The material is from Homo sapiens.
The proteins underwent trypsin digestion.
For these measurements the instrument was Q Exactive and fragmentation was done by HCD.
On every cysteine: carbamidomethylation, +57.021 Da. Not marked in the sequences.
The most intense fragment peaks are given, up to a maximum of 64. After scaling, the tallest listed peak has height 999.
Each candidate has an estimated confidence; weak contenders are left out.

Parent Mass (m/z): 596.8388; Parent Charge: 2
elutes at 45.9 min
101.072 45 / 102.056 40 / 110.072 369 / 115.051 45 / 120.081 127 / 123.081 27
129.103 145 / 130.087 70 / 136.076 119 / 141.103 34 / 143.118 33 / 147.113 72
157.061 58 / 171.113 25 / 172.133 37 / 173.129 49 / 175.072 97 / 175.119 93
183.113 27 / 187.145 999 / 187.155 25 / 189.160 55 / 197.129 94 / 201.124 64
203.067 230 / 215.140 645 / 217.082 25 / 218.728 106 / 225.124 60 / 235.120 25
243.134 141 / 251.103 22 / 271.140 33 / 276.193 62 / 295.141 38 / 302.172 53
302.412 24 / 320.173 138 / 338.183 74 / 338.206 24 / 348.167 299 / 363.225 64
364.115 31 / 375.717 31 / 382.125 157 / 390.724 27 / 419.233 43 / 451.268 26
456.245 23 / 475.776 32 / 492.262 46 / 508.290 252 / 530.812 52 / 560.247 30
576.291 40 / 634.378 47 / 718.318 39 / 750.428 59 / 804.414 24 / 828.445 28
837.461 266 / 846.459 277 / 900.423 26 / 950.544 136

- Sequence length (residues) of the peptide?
  Number of residues: 9.

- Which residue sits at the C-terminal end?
  Arginine, R.

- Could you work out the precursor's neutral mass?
  Applying (m/z − 1.00728) × 2 yields 1191.663 Da.

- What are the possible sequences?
  ELLSK[GG]GLYR, 99%

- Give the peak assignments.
  a2 215.140; y6 837.461; y4 508.290; b2 243.134; y2-H2O 320.173; y7 950.544; immonium Y 136.076; y1 175.119; y2 338.183; b2-H2O 225.124; y5 750.428; y6++ 419.233; a1 102.056; y7++ 475.776; y5++ 375.717; y3 451.268; b3-H2O 338.206

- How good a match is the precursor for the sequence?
  Compared with the calculated m/z (596.8379), the error amounts to +1.6 ppm.